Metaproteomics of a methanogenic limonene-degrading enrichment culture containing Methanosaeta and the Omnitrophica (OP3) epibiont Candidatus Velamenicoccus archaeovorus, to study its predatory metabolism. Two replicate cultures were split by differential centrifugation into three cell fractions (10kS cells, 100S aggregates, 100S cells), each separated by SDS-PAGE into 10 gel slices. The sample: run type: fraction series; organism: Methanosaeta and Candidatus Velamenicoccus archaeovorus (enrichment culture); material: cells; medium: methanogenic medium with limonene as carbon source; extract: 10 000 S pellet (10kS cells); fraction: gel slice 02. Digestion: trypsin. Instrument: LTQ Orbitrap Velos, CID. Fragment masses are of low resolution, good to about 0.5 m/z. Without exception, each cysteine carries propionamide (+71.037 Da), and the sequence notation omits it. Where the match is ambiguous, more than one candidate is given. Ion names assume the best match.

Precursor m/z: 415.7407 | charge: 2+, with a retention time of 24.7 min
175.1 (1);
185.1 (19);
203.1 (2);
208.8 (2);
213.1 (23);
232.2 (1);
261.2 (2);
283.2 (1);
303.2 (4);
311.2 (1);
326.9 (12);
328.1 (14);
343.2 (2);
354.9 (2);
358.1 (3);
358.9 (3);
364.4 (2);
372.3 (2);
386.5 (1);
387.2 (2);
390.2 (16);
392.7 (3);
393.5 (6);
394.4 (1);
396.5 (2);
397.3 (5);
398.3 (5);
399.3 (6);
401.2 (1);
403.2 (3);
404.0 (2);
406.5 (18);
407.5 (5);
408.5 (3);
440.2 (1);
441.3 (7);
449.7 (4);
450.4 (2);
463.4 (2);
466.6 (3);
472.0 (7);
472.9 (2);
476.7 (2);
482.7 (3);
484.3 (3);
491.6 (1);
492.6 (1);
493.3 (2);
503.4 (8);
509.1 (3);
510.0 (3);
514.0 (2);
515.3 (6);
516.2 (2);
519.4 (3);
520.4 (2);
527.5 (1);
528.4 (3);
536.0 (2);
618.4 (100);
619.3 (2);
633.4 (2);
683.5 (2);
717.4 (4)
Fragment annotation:
303.2 → y3 +AGR
390.2 → y4 +S
503.4 → y5 +I
618.4 → y6 +D
717.4 → y7 +V
213.1 → b2 +IV
328.1 → b3 +D
441.3 → b4 +I
528.4 → b5 +S
185.1 → a2
406.5 → precursor-H2O²⁺
619.3 → y6 13C
What it could be:
* IVDISAGR (0.99)
Elemental formula: C35H63N11O12 | Explained intensity: 60% | Backbone bonds with an ion: 5 of 7 | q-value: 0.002 | Residues whose order the peaks leave open: A6-R8